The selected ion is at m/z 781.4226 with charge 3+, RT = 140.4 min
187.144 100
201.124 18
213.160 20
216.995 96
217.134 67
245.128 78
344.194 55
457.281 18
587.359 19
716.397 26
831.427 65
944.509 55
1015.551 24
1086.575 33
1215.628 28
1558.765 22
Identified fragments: y5 587.359; y6 +E 716.397; y7 +D 831.427; y8 +L 944.509; y9 +A 1015.551; y10 +A 1086.575; y11 +E 1215.628; y14 +DEV 1558.765; a2 187.144; int(VI) 213.160; int(PF-28) 217.134; int(PF) 245.128; int(PFV) 344.194; int(IPFV) 457.281
Putative peptide: TIPFVILDEVEAALDEANVKR (fairly high)
Mods: none
Monoisotopic mass: 2341.2529 Da
Intensity explained: 84%
Species: Streptococcus mutans
Residues the ladder does not order: T1-L7, D8-V10, A17-R21

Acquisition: Biological source: Streptococcus mutans serotype C. The proteins underwent trypsin digestion. Measurements were performed with Q Exactive HF as the instrument.